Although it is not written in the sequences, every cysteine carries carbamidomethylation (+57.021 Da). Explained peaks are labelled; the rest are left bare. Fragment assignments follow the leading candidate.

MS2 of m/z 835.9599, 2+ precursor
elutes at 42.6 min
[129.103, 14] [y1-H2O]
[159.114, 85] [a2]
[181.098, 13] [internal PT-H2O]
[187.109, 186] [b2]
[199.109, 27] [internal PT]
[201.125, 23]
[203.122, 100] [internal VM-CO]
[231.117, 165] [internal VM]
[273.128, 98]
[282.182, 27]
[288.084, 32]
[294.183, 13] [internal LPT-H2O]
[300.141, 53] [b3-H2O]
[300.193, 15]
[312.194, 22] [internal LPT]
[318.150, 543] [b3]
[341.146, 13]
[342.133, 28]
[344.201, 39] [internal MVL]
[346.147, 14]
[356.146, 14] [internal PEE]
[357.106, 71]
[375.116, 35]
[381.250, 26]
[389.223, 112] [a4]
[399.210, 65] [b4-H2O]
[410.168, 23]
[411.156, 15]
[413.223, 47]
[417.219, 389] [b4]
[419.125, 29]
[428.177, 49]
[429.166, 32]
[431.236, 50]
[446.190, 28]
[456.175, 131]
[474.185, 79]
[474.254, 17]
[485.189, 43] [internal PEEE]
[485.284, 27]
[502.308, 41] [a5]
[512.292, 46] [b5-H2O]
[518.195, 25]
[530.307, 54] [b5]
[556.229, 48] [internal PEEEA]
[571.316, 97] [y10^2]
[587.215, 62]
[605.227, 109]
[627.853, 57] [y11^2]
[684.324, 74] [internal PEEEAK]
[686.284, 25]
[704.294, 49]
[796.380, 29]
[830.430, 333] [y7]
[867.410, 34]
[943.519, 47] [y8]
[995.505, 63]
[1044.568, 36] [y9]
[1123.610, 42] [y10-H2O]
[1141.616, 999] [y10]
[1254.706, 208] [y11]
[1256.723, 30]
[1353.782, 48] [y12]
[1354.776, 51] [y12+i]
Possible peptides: {"SVMVLPTIPEEEAKK": "high"}
Modified residues: none
Formula: C74H127N17O24S
Mass error: +5.5 ppm
Explained intensity: 75%
Bonds covered: 7 of 14
Protein's organism: Homo sapiens
Precursor neutral mass: 1669.905 Da
Order not shown by the fragments: S1-V2, P9-K15

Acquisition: The origin of the sample is Homo sapiens. MS2 fragmentation method: HCD.